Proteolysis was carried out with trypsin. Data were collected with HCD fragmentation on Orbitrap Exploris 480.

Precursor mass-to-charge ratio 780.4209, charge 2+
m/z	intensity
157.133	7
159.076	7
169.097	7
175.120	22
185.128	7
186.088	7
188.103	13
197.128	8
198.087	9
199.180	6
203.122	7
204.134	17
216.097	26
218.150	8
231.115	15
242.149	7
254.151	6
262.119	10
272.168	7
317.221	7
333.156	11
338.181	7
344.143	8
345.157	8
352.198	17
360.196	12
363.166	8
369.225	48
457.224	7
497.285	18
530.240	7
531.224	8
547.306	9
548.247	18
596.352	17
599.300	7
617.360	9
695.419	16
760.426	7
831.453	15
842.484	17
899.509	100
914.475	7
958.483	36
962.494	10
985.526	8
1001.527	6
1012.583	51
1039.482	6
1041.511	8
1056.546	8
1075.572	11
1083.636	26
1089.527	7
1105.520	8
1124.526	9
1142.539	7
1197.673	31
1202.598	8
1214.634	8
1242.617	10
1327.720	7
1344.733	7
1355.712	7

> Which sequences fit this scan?
NTFNALGFVVQPPR
How sure: high
Could also be: none found

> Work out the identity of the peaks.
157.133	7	AL-CO internal
159.076	7	none
169.097	7	none
175.120	22	y1+
185.128	7	AL internal
186.088	7	NA internal
188.103	13	a2+
197.128	8	none
198.087	9	b2-H2O+
199.180	6	none
203.122	7	none
204.134	17	none
216.097	26	b2+
218.150	8	none
231.115	15	none
242.149	7	none
254.151	6	none
262.119	10	FN internal
272.168	7	y2+
317.221	7	none
333.156	11	FNA internal
338.181	7	none
344.143	8	none
345.157	8	b3-H2O+
352.198	17	y3-NH3+
360.196	12	none
363.166	8	b3+
369.225	48	y3+
457.224	7	none
497.285	18	y4+
530.240	7	b5-H2O+
531.224	8	b5-NH3+
547.306	9	none
548.247	18	b5+
596.352	17	y5+
599.300	7	none
617.360	9	none
695.419	16	y6+
760.426	7	none
831.453	15	none
842.484	17	y7+
899.509	100	y8+
914.475	7	none
958.483	36	none
962.494	10	none
985.526	8	none
1001.527	6	none
1012.583	51	y9+
1039.482	6	none
1041.511	8	none
1056.546	8	none
1075.572	11	none
1083.636	26	y10+
1089.527	7	none
1105.520	8	none
1124.526	9	none
1142.539	7	none
1197.673	31	y11+
1202.598	8	none
1214.634	8	none
1242.617	10	none
1327.720	7	y12-NH3+
1344.733	7	y12+
1355.712	7	none
Probably co-isolated: AAVDELMANVSEIAK, 2+, precursor 780.90. Ions: y2+ 218.150, b3+ 242.149, y5+ 547.306, b6+ 599.300, y8+ 831.453, y9+ 962.494